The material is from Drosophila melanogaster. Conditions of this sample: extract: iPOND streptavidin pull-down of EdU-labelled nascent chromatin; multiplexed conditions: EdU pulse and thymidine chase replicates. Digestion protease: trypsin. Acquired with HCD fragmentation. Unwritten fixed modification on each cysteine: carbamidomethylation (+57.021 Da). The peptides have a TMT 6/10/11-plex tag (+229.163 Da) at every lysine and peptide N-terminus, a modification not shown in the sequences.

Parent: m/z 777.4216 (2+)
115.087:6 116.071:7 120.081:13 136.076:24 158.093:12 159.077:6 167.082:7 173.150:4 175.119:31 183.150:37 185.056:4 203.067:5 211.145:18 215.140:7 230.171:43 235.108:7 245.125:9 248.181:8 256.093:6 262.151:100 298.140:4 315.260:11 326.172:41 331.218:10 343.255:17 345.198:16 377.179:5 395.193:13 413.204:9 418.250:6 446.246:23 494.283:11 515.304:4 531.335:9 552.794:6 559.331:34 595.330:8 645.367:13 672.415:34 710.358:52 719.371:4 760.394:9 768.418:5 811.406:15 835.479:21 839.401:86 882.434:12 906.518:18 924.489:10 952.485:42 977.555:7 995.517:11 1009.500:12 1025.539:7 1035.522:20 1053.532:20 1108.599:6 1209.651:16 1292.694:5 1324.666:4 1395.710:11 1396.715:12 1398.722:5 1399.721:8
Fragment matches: 175.119 = y1 +R, 262.151 = y2 +S, 377.179 = y3 +D, 719.371 = y7, 882.434 = y8 +Y, 995.517 = y9 +I, 1108.599 = y10 +L, 1209.651 = y11 +T, 345.198 = b1 +D, 446.246 = b2 +T, 559.331 = b3 +L, 672.415 = b4 +I, 835.479 = b5 +Y, 906.518 = b6 +A, 977.555 = b7 +A, 1292.694 = b10 +SID, 158.093 = y1-17, 245.125 = y2-17, 418.250 = a2, 531.335 = a3, 768.418 = prec-18^2, 136.076 = immonium Y, 230.171 = tag ion
Proposed peptides:
- DTLIYAASIDSR (almost certain, 99%)
Molecular formula: C65[13C]4H113N16[15N]O23
Monoisotopic mass: 1552.8300 Da
Error: -0.9 ppm
Explained intensity: 43%
Protein: Mitochondrial-processing peptidase subunit alpha (Mppa, Q7K3W2)
Protein positions: 174-185
Neutral mass: 1552.829 Da
Order taken from the database: S8-I9